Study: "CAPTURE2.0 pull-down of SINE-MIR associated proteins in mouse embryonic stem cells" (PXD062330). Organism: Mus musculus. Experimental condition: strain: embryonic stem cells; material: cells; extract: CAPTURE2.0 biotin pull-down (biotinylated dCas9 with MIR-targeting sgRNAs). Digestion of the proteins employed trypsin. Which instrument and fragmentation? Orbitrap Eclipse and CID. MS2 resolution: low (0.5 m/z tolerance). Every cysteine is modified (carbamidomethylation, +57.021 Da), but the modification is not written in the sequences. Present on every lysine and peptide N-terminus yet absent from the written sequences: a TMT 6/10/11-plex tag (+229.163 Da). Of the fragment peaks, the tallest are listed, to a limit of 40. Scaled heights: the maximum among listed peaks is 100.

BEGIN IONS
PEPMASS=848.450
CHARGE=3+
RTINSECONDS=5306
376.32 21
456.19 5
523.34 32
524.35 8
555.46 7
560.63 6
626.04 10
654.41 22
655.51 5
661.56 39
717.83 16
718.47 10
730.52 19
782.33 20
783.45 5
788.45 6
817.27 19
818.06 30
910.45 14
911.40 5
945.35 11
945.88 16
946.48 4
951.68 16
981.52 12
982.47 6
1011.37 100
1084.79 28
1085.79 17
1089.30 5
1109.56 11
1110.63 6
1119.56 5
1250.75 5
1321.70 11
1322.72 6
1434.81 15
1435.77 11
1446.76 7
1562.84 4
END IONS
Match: LLQGFSEDMAIQAQQMFK [secure, 99%]
Mods: only the fixed ones
Share of listed intensity explained: 77%
Species: Mus musculus
Residues whose order the peaks leave open: L1-F5, S6-D8
Assigned peaks: y1 376.32, y2 523.34, y2 isotope 524.35, y7 2+ 555.46, b9 2+ 626.04, y3 654.41, y3 isotope 655.51, b10 2+ 661.56, b11 2+ 717.83, y4 or b12 2+ 782.33, b5 788.45, b13 2+ 817.27, y5 910.45, y5 isotope 911.40, b15 2+ 945.88, y6 981.52, y6 isotope 982.47, b16 2+ 1011.37, b17 2+ 1084.79, y7 1109.56, y7 isotope 1110.63, b8 1119.56, b9 1250.75, b10 1321.70, b10 isotope 1322.72, b11 1434.81, b11 isotope 1435.77, b12 1562.84